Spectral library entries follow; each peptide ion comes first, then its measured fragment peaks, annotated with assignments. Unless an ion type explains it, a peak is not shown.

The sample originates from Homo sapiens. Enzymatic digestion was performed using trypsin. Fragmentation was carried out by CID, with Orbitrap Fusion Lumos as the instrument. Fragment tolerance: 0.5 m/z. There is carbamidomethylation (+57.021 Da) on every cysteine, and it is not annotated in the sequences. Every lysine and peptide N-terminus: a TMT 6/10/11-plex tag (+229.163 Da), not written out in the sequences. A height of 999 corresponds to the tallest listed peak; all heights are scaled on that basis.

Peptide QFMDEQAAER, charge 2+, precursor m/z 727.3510
(330.2,76) a1
(358.2,222) b1
(446.2,42) y4
(477.3,38) a2
(505.3,146) b2
(557.2,36) y5-NH3
(574.3,224) y5
(636.3,156) b3
(685.3,70) y6-H2O
(703.3,910) y6
(704.2,63) y6 M+1
(718.6,263) prec-H2O^2
(751.3,999) b4
(752.1,44) b4 M+1
(818.4,101) y7
(880.4,272) b5
(949.4,153) y8
(1008.5,140) b6
(1079.5,165) b7
(1096.4,404) y9
(1097.4,33) y9 M+1
(1150.5,118) b8
(1279.5,275) b9
Estimated probability: 0.99

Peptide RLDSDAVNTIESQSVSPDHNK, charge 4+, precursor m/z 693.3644
(307.9,375) b3^2
(408.7,863) b5^2
(444.3,276) b6^2
(490.3,413) y2
(493.9,377) b7^2
(551.0,512) b8^2
(557.0,271) y8^2
(601.5,870) b9^2
(657.8,380) b10^2
(664.6,999) y10^2
(722.6,821) b11^2
(729.1,726) y11^2
(785.8,512) y12^2
(836.2,391) y13^2
(839.4,627) y5
(840.4,314) y5 M+1
(873.6,360) b14^2
(893.2,413) y14^2
(914.3,296) b15-H2O^2 or b15-NH3^2
(923.2,247) b15^2
(926.5,360) y6
(927.4,252) y6 M+1
(966.8,552) b16^2
(978.5,657) y16^2
Estimated probability: 0.99

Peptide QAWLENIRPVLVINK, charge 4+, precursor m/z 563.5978
(245.8,22) y2^2
(302.3,103) y3^2
(376.3,82) y1
(377.3,17) y1 M+1
(473.3,32) y2-NH3
(474.2,11) y2-NH3 M+1
(490.3,326) y2
(491.3,92) y2 M+1
(586.4,27) y3-NH3
(603.4,73) y3
(604.4,32) y3 M+1
(775.4,87) b11^2
(825.5,999) b12^2
(882.0,96) b13^2
Estimated probability: 0.99

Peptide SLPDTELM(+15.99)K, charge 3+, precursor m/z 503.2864
(262.1,134) y2^2
(318.7,620) y3^2
(363.3,39) b5-H2O^2
(372.2,51) b5^2
(376.3,513) y1
(427.8,384) b6-H2O^2
(430.3,58) b2
(433.8,69) y5^2
(436.8,360) b6^2
(484.3,148) b7-H2O^2
(491.3,397) y6^2
(493.3,726) b7^2
(497.3,261) prec-H2O^3
(523.3,999) y2
(524.3,105) y2 M+1
(557.8,146) b8-H2O^2
(566.8,459) b8^2
(636.4,173) y3
(642.3,86) b4
(743.4,74) b5
(744.4,33) b5 M+1
(854.4,51) b6-H2O
(872.4,652) b6
(873.4,137) b6 M+1
(985.5,65) b7
Estimated probability: 0.99